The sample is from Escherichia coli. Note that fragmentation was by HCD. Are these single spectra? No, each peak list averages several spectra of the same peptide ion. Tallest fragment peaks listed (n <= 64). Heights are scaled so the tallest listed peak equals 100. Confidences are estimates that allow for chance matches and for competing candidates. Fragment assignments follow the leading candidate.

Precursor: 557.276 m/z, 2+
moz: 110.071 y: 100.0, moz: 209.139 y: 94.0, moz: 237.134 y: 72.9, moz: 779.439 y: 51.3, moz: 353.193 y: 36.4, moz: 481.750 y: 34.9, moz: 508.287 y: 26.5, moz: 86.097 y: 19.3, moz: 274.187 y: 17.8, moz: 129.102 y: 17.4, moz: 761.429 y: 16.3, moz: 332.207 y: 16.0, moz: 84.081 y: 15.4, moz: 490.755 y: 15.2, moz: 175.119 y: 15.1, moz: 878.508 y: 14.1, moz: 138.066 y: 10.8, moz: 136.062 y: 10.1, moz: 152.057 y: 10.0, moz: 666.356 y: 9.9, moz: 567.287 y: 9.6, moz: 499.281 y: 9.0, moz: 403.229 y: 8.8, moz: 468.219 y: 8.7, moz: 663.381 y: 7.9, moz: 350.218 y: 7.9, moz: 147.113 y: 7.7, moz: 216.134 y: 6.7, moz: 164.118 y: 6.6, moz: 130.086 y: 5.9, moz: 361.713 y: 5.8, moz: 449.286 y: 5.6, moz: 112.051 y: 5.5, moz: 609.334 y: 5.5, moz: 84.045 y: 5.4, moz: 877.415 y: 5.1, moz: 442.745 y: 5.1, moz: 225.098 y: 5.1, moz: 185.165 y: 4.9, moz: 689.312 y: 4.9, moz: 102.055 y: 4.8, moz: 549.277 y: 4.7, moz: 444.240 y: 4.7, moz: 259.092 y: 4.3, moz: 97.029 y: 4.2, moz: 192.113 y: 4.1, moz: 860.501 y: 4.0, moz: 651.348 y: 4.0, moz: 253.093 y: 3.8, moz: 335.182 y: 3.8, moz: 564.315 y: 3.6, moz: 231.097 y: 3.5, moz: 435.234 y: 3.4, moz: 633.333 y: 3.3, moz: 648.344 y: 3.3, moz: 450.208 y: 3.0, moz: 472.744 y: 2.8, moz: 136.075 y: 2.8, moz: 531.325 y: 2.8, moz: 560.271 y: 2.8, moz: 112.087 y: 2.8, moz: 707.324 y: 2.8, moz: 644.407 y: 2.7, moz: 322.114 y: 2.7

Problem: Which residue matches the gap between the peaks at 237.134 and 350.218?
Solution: That is a gap of 113.084, so it matches leucine or isoleucine (L/I) (residue mass 113.084).

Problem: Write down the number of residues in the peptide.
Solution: Its length is 9 residues.

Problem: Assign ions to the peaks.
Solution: y1 147.113, y7 877.415, b2 237.134, b3 350.218, b4 449.286, b6 663.381, y1-H2O 129.102, y1-NH3 130.086, y2-H3PO4 216.134, y3-H3PO4 353.193, y4-H3PO4 468.219, y5-H3PO4 567.287, y6-H3PO4 666.356, y7-H3PO4 779.439, y8-H3PO4 878.508, b8-H3PO4^2 435.234, a2 209.139, parent-H3PO4^2 508.287, internal DH-CO 225.098, internal DH 253.093, immonium K-NH3 84.081, immonium L/I 86.097, immonium H 110.071

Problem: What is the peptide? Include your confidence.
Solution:
1) HVLVVDHS[Phospho]K (0.99)